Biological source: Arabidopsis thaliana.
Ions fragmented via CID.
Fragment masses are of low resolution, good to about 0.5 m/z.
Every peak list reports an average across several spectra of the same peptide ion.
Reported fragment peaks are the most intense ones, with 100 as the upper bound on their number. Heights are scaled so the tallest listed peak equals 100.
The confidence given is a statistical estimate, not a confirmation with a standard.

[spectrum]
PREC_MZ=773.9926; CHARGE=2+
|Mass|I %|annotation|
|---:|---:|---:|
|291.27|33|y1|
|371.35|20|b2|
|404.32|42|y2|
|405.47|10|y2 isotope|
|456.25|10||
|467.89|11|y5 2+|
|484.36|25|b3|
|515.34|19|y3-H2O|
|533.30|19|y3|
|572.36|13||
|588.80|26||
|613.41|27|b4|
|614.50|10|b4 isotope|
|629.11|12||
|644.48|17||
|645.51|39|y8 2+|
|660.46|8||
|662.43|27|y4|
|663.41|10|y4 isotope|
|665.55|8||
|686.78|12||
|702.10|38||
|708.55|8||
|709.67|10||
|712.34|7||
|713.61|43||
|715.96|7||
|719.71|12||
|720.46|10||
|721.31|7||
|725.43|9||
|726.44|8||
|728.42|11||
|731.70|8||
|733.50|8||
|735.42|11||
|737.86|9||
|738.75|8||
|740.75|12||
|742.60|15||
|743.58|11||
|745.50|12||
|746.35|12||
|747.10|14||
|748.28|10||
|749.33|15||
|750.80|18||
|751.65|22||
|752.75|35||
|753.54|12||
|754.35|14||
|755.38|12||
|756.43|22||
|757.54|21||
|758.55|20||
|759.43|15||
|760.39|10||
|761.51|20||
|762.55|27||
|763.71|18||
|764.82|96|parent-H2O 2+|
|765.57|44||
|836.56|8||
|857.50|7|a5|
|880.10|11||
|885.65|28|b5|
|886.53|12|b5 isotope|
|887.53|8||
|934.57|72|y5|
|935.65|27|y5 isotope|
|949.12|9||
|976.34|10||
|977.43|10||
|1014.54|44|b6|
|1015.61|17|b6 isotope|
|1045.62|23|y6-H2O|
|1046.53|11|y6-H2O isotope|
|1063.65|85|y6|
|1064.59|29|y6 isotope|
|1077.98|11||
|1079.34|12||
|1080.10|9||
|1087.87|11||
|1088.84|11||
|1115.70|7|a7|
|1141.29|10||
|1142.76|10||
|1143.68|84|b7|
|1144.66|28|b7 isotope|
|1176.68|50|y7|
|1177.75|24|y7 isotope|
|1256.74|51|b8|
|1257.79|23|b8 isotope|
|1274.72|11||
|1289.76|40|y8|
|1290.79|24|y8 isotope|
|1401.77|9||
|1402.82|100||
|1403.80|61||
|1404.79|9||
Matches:
- [iTRAQ4plex]-LLIEK[iTRAQ4plex]EELK[iTRAQ4plex]	99%
Molecular formula: C63[13C]9H127N14[15N]3O19
Backbone bonds with an ion: 8 of 8
Source protein: Beta carbonic anhydrase 1, chloroplastic (BCA1, P27140)
Residues: 93-101
Order taken from the database: none